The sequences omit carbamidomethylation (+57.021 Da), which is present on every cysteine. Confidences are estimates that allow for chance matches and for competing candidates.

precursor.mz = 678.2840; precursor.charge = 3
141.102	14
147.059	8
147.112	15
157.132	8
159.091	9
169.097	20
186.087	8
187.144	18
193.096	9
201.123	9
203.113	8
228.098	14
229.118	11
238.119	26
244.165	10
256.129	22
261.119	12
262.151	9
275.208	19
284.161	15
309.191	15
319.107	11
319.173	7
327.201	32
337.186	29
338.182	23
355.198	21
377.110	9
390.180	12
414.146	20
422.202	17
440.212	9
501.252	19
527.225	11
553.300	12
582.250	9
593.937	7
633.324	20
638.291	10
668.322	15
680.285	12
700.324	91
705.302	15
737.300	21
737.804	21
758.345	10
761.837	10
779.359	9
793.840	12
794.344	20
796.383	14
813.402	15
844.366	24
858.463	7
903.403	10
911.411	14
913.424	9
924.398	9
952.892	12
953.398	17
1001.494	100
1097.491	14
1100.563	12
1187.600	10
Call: GAGCTINDM[+15.9949]WDQDYDKK
Match confidence: 99%
Chemical formula: C84H125N23O32S2
Monoisotopic mass: 2031.8302 Da
Cleavages seen: 13 of 16
Protein match: 4-hydroxybenzoate polyprenyltransferase, mitochondrial (COQ2, Q96H96)
Measured neutral mass: 2031.830 Da
Matched peaks:
141.102	14 [unknown]
147.059	8 [unknown]
147.112	15 [y1]
157.132	8 [unknown]
159.091	9 [immonium W]
169.097	20 [unknown]
186.087	8 [b3]
187.144	18 [unknown]
193.096	9 [unknown]
201.123	9 [unknown]
203.113	8 [unknown]
228.098	14 [unknown]
229.118	11 [unknown]
238.119	26 [unknown]
244.165	10 [unknown]
256.129	22 [unknown]
261.119	12 [unknown]
262.151	9 [unknown]
275.208	19 [y2]
284.161	15 [unknown]
309.191	15 [unknown]
319.107	11 [int GCT]
319.173	7 [unknown]
327.201	32 [unknown]
337.186	29 [unknown]
338.182	23 [unknown]
355.198	21 [unknown]
377.110	9 [int NDM[+15.9949]]
390.180	12 [y6-NH3++]
414.146	20 [unknown]
422.202	17 [unknown]
440.212	9 [unknown]
501.252	19 [unknown]
527.225	11 [unknown]
553.300	12 [y4]
582.250	9 [unknown]
593.937	7 [unknown]
633.324	20 [unknown]
638.291	10 [unknown]
668.322	15 [y5]
680.285	12 [y10++]
700.324	91 [unknown]
705.302	15 [y11-CH4SO++]
737.300	21 [y11++]
737.804	21 [y11++ isotope]
758.345	10 [unknown]
761.837	10 [y12-CH4SO++]
779.359	9 [y6-NH3]
793.840	12 [y12++]
794.344	20 [y12++ isotope]
796.383	14 [y6]
813.402	15 [unknown]
844.366	24 [y13++]
858.463	7 [unknown]
903.403	10 [unknown]
911.411	14 [y7]
913.424	9 [unknown]
924.398	9 [unknown]
952.892	12 [y15++]
953.398	17 [y15++ isotope]
1001.494	100 [unknown]
1097.491	14 [y8]
1100.563	12 [unknown]
1187.600	10 [unknown]

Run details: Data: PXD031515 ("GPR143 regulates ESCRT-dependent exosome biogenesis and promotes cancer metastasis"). Sample from Homo sapiens. Source instrument: Q Exactive.